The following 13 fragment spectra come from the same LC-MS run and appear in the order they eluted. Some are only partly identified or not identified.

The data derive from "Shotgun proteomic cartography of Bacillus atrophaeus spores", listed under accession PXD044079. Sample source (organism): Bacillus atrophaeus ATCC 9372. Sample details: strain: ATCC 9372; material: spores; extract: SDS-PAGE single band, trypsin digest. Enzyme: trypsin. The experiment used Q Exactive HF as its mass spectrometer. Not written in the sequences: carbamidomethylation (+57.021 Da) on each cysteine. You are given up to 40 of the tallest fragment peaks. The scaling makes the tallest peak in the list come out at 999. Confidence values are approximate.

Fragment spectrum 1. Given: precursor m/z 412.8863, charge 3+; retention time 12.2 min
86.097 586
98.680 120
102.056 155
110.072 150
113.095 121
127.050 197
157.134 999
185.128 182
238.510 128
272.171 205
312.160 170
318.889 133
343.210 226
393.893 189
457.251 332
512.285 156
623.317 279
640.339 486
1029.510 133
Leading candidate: GNTKHELNAPR (90%)
Source protein: Alkaline phosphatase family protein (BATR1942_04415, A0ABM5LVE3)
Protein positions: 180-190
Fragment annotation: Imm-L/I at 86.097, Imm-E at 102.056, Imm-H at 110.072, y2+ at 272.171, y3+ at 343.210, y4+ at 457.251

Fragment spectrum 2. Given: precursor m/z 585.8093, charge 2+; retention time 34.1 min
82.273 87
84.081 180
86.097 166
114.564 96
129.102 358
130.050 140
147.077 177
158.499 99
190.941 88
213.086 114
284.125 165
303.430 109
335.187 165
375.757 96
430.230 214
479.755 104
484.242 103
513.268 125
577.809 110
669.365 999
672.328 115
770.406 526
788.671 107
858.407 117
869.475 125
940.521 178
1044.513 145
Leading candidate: ETAVTPGTAAPR (90%)
Source protein: Non-homologous end joining protein Ku (ku, A0ABN3Z7J4)
Protein positions: 229-240
Fragment annotation: b2-H2O+ at 213.086, b3-H2O+ at 284.125, y7++ at 335.187, b5-H2O+ at 484.242, y7+ at 669.365, y8+ at 770.406, y9+ at 869.475, y10+ at 940.521

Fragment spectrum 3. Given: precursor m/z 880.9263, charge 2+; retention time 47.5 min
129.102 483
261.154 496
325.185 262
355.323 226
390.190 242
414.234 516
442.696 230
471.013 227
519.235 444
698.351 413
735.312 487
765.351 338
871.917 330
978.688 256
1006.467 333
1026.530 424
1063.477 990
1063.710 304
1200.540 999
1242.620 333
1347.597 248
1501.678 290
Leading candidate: LTQAFHGSAITDEENK (90%)
Source protein: UPF0173 metal-dependent hydrolase BATR1942_12435 (BATR1942_12435, A0ABM5LZS8)
Protein positions: 103-118
Fragment annotation: y1-H2O+ at 129.102, y2+ at 261.154, b3-H2O+ at 325.185, y3+ at 390.190, b4+ at 414.234, y4+ at 519.235, b6+ at 698.351, y6+ at 735.312, y14-NH3++ at 765.351, parent-H2O++ at 871.917, y9+ at 1006.467, b10+ at 1026.530, y10+ at 1063.477, y11+ at 1200.540, b12+ at 1242.620, y12+ at 1347.597

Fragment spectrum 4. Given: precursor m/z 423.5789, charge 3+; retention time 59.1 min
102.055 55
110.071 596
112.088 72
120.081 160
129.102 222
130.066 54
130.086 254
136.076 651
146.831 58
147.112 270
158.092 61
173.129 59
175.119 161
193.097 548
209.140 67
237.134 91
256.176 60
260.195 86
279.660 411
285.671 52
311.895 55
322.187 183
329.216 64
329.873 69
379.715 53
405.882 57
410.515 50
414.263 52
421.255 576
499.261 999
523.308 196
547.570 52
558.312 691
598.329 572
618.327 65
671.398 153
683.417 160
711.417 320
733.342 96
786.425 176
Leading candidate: RVQDVIHVFR (99%)
Source protein: N-acetyl-alpha-D-glucosaminyl L-malate synthase BshA (BATR1942_09095, A0ABM5LXX0)
Protein positions: 213-222
Fragment annotation: Imm-H at 110.071, Imm-R-NH3 at 112.088, y1-NH3+ at 158.092, y1+ at 175.119, internal-HV-CO at 209.140, internal-HV at 237.134, b2+ at 256.176, y4++ at 279.660, y2+ at 322.187, y3+ at 421.255, b4+ at 499.261, y4+ at 558.312, b5+ at 598.329, y5+ at 671.398, a6+ at 683.417, b6+ at 711.417

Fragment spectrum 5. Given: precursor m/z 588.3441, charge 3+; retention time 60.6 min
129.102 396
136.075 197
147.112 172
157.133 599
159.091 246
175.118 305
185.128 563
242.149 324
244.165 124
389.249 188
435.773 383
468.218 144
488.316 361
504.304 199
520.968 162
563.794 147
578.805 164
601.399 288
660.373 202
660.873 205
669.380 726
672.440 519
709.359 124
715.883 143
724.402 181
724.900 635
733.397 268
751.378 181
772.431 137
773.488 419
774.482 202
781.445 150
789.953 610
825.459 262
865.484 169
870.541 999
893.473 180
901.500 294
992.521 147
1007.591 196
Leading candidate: LALQSKDHPTALVLTR (99%)
Source protein: Transketolase (BATR1942_06975, A0ABM5LWU4)
Protein positions: 505-520
Fragment annotation: a2+ at 157.133, y1+ at 175.118, b2+ at 185.128, internal-LQ at 242.149, y3+ at 389.249, y8++ at 435.773, internal-SKDH at 468.218, y4+ at 488.316, y9++ at 504.304, y5+ at 601.399, y12-H2O++ at 660.373, y12-NH3++ at 660.873, y12++ at 669.380, y6+ at 672.440, y13-H2O++ at 724.402, y13-NH3++ at 724.900, y13++ at 733.397, y7+ at 773.488, y14-NH3++ at 781.445, y14++ at 789.953, y15++ at 825.459, a8+ at 865.484, y8+ at 870.541, b8+ at 893.473, y9+ at 1007.591

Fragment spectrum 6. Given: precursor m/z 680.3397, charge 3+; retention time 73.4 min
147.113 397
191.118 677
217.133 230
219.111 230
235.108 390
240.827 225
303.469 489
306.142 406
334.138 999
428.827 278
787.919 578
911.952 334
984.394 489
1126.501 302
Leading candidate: FADMPFKIDEASGHAFKK (60%); or other (40%)
Fragment annotation: y1+ at 147.113, a2+ at 191.118, b2+ at 219.111, a3+ at 306.142, b3+ at 334.138, y14++ at 787.919

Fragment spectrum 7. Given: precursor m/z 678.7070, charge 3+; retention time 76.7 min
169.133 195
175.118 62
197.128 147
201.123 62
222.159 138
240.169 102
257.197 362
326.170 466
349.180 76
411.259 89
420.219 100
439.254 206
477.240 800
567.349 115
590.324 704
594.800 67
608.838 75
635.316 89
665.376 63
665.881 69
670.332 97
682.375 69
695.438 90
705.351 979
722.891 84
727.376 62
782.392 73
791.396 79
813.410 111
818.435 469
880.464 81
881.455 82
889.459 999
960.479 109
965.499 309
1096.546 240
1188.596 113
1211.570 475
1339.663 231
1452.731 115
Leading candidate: KKPVEIKDMFIDIGASSR (99%)
Source protein: YsdC (BATR1942_12190, A0ABN3ZCD1)
Protein positions: 130-147
Fragment annotation: internal-PV-CO at 169.133, y1+ at 175.118, internal-PV at 197.128, b2-NH3+ at 240.169, b2+ at 257.197, internal-PVE at 326.170, y3+ at 349.180, y4+ at 420.219, internal-PVEI at 439.254, y5+ at 477.240, internal-PVEIK at 567.349, y6+ at 590.324, b10++ at 608.838, b11++ at 665.376, b11++ iso1 at 665.881, y12++ at 670.332, internal-PVEIKD at 682.375, b6+ at 695.438, y7+ at 705.351, b12++ at 722.891, y14-H2O++ at 782.392, y14++ at 791.396, y8+ at 818.435, y16-H2O++ at 880.464, y16++ at 889.459, y9+ at 965.499, y10+ at 1096.546, y11+ at 1211.570, y12+ at 1339.663, y13+ at 1452.731

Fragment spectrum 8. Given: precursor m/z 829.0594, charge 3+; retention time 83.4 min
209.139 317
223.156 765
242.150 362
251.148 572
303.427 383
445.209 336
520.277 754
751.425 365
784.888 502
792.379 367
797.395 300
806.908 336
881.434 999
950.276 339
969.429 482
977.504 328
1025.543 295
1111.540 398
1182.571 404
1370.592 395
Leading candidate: HIMDIQKTDEYTEPYTPFEK (60%); or other (40%)
Fragment annotation: a2+ at 223.156, b2+ at 251.148, y4+ at 520.277, y7+ at 881.434, y9+ at 1111.540

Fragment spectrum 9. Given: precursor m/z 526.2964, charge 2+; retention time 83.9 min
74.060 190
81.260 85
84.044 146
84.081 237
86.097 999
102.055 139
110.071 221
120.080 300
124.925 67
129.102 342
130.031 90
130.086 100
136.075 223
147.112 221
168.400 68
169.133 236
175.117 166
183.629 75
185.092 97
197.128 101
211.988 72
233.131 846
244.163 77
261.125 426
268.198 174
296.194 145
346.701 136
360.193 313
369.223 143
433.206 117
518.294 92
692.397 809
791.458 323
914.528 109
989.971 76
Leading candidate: M[Oxidation]IVPSTFLK (90%)
Source protein: FAD dependent acyl-CoA dehydrogenase (BATR1942_14330, A0ABN3ZFG1)
Protein positions: 413-421
Fragment annotation: Imm-T at 74.060, Imm-K-NH3 at 84.081, Imm-L/I at 86.097, Imm-F at 120.080, y1-H2O+ at 129.102, y1-NH3+ at 130.086, y1+ at 147.112, internal-PS at 185.092, b2-CH4SO+ at 197.128, a2+ at 233.131, b2+ at 261.125, b3-CH4SO+ at 296.194, y6++ at 346.701, b3+ at 360.193, internal-PSTF at 433.206, y6+ at 692.397, y7+ at 791.458

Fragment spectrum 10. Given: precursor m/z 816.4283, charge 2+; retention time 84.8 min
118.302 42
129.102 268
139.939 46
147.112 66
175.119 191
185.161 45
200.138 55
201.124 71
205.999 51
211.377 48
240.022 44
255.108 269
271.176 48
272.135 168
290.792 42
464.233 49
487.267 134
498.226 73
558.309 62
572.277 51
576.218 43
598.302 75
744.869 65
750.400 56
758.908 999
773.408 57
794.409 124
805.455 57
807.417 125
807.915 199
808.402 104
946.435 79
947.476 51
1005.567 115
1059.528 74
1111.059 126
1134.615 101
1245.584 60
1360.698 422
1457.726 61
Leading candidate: DRPEETVVSTVMLR (90%)
Source protein: Ribonuclease R (rnr, A0ABM5M0Y5)
Protein positions: 518-531
Fragment annotation: y1+ at 175.119, internal-TV at 201.124, b2-NH3+ at 255.108, y2-NH3+ at 271.176, b2+ at 272.135, b4+ at 498.226, b11-H2O++ at 598.302, y13-NH3++ at 750.400, y13++ at 758.908, y7+ at 805.455, parent-H2O++ at 807.417, parent-NH3++ at 807.915, y9+ at 1005.567, y10+ at 1134.615, y12+ at 1360.698, b13+ at 1457.726

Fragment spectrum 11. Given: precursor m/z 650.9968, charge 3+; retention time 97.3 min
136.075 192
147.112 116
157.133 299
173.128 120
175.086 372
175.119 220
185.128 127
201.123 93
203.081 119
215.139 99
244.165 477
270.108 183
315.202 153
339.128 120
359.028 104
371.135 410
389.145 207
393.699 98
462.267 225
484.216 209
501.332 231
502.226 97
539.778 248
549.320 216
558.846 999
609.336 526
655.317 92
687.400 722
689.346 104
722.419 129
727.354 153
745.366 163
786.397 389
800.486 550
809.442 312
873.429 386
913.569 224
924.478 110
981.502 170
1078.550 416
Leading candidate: M[Oxidation]FIHTVQPGDSLFSISR (99%)
Source protein: Spore cortex lytic enzyme (BATR1942_00375, A0ABN3Z4V8)
Protein positions: 1-17
Fragment annotation: y1+ at 175.119, internal-PGD at 270.108, y4+ at 462.267, y10++ at 539.778, y5+ at 609.336, y6+ at 722.419, b6-H2O+ at 727.354, b6+ at 745.366, b7+ at 873.429, y8+ at 924.478, y9+ at 981.502, y10+ at 1078.550

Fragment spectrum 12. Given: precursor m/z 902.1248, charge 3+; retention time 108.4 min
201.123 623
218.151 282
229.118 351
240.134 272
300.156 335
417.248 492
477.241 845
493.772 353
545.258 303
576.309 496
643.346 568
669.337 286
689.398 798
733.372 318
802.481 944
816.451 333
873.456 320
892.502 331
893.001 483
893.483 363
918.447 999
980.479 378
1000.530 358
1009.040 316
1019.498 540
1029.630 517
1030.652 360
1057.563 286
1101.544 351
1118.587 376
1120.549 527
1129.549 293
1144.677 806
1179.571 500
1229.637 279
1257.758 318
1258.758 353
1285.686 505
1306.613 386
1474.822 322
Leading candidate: EVPEAPHEVLLALDATTGQNAMAQAK (90%)
Source protein: Signal recognition particle receptor FtsY (ftsY, A0ABM5LWI3)
Protein positions: 234-259
Fragment annotation: a2+ at 201.123, y2+ at 218.151, b2+ at 229.118, internal-ALD at 300.156, y4+ at 417.248, b12++ at 643.346, internal-PHEVLL at 689.398, y7+ at 733.372, y9+ at 918.447, y10+ at 1019.498, y11+ at 1120.549, y24-H2O++ at 1229.637, b12+ at 1285.686, y13+ at 1306.613

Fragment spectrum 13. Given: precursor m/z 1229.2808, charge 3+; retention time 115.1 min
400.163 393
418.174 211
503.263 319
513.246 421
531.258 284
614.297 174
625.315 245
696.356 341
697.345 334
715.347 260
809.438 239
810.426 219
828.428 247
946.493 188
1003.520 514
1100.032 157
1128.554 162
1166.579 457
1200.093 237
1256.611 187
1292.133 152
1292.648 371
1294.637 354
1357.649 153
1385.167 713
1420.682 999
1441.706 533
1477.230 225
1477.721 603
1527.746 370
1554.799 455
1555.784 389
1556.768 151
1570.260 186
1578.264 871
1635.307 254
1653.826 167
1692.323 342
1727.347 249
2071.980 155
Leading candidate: TMAGGITTIAGEAIAEKCEQVLFQYGHLAYESVK (99%)
Source protein: Glycerol dehydrogenase (gldA, A0ABM5LTC0)
Protein positions: 224-257
Fragment annotation: b5-H2O+ at 400.163, b5+ at 418.174, a6+ at 503.263, b6-H2O+ at 513.246, b6+ at 531.258, b7-H2O+ at 614.297, y5+ at 625.315, y6+ at 696.356, b8-H2O+ at 715.347, y7+ at 809.438, b9-H2O+ at 828.428, y8+ at 946.493, y9+ at 1003.520, y18++ at 1100.032, y10+ at 1166.579, y20++ at 1200.093, y21++ at 1256.611, y22++ at 1292.133, y11+ at 1294.637, y24++ at 1385.167, y25++ at 1420.682, y12+ at 1441.706, y26++ at 1477.230, y26++ iso1 at 1477.721, y27++ at 1527.746, y13+ at 1554.799, y28++ at 1578.264, y14+ at 1653.826, y32++ at 1727.347